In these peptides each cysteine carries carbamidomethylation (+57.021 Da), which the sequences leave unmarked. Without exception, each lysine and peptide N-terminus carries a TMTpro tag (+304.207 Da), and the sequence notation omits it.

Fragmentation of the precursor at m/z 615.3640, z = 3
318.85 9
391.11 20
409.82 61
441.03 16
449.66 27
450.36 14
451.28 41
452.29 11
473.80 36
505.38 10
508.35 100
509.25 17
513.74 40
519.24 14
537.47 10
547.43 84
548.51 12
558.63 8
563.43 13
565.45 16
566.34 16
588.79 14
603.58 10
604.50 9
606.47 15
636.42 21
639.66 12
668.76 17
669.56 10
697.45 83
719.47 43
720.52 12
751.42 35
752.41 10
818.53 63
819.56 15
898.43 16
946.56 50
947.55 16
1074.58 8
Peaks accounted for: 451.28 is y1 +K | 508.35 is y2 +G | 636.42 is y3 +Q | 318.85 is y3++ | 751.42 is y4 +D | 898.43 is y5 +F | 449.66 is y5++ | 513.74 is y6++ +Q | 563.43 is y7++ +V | 606.47 is b3 +TSL | 719.47 is b4 +L | 818.53 is b5 +V | 409.82 is b5++ | 946.56 is b6 +Q | 473.80 is b6++ | 547.43 is b7++ +F | 668.76 is b9++ +DQ | 697.45 is b10++ +G | 452.29 is y1 13C | 509.25 is y2 13C | 720.52 is b4 13C | 752.41 is y4 13C | 819.56 is b5 13C | 947.55 is b6 13C
Suggested sequence: TSLLVQFDQGK, probability 99%
Mods: only the fixed ones | Explained intensity: 81% | Bonds covered: 8 of 10 | Protein match: Isoform 2 of Ras-related protein Rab-37 (RAB37, Q96AX2-2) | Taxon: Homo sapiens | Order not shown by the fragments: T1-L3

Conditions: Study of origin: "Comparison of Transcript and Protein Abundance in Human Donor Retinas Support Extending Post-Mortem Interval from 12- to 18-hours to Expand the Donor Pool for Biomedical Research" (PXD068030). The sample analysed here came from Homo sapiens. Recorded for this sample: material: retina (macular punch inferior to fovea); mixed in multiplex: post-mortem interval 12 h and 18 h, 7 donors; fraction: high pH fraction 32% acetonitrile. The enzyme used for digestion was trypsin. Acquired on Orbitrap Eclipse with CID. Low-resolution MS/MS; allow 0.5 m/z on fragment masses.